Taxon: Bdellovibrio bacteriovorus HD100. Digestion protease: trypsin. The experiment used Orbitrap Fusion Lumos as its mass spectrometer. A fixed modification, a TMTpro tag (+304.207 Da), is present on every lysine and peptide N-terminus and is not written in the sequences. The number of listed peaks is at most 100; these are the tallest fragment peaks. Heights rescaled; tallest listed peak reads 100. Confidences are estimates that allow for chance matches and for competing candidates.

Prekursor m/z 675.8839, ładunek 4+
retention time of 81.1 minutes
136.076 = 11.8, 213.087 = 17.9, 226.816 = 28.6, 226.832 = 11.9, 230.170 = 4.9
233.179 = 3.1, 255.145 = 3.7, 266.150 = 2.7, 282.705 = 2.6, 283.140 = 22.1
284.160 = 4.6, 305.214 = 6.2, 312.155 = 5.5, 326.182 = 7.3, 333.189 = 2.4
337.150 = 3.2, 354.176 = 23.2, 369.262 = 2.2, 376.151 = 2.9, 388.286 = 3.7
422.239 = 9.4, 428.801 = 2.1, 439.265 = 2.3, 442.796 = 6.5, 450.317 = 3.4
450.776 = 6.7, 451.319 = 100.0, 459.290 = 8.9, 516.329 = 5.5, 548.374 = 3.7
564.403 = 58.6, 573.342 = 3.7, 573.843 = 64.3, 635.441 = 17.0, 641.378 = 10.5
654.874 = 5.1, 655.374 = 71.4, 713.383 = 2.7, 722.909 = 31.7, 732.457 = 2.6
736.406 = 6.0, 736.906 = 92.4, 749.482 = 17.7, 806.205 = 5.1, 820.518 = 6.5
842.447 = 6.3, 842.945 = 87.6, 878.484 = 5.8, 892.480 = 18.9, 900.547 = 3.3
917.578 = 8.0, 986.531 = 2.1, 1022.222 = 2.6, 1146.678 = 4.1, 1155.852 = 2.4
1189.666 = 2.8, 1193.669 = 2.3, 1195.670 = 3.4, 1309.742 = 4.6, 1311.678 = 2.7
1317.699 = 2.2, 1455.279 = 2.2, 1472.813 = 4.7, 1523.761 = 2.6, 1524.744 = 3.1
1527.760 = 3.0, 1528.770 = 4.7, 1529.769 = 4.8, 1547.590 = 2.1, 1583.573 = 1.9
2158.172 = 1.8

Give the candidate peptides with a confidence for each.
KFFDYYPDVPANAIK
Reliability: very high, 99%

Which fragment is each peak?
451.32: y1
736.91: b6++
842.95: b8++
655.37: b5++
573.84: b4++
564.40: y2
354.18: int. PANA
283.14: int. PAN
892.48: b9++
213.09: int. PD
749.48: y4
635.44: y3
136.08: immonium Y
459.29: y6++
917.58: y6
450.78: y6-NH3++
442.80: b2++
820.52: y5
305.21: whole tag
516.33: b3++
312.16: int. PDV
1472.81: b6
1309.74: b5
1146.68: b4
900.55: y6-NH3
376.15: int. YPD
732.46: y4-NH3
282.71: y2++
369.26: b1++